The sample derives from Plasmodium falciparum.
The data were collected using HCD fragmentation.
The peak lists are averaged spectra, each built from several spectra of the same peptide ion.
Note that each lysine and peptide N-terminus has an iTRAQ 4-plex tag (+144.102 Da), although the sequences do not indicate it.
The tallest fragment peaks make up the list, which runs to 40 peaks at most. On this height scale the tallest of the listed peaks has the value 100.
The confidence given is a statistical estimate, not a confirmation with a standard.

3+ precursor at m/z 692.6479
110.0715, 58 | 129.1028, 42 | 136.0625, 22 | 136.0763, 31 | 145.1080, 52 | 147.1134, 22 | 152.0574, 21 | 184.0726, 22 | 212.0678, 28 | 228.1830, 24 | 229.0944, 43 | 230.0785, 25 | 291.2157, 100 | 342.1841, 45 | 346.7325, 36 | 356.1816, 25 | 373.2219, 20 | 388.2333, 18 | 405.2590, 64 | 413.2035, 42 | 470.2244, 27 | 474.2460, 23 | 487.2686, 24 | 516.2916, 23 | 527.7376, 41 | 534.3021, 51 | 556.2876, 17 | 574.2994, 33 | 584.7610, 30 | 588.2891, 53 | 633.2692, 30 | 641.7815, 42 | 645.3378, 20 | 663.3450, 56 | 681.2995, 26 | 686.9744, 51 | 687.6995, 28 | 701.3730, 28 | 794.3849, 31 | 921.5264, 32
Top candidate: LDNSHNNDNNMEENK 99%
Modifications: only the fixed ones
Chemical formula: C76[13C]6H130N26[15N]2O33S
Explained intensity: 66%
Bond coverage: 13 of 14
Order not shown by the fragments: L1-D2
Matched peaks:
291.2157,y1
405.2590,y2
534.3021,y3
663.3450,y4
794.3849,y5
373.2219,b2
487.2686,b3
574.2994,b4
356.1816,b5^2
413.2035,b6^2
470.2244,b7^2
527.7376,b8^2
584.7610,b9^2
641.7815,b10^2
388.2333,y2-NH3
516.2916,y3-H2O
645.3378,y4-H2O
556.2876,b4-H2O
633.2692,b10-NH3^2
686.9744,precursor-NH3^3
229.0944,NN internal
230.0785,DN internal
110.0715,imm. H
145.1080,whole tag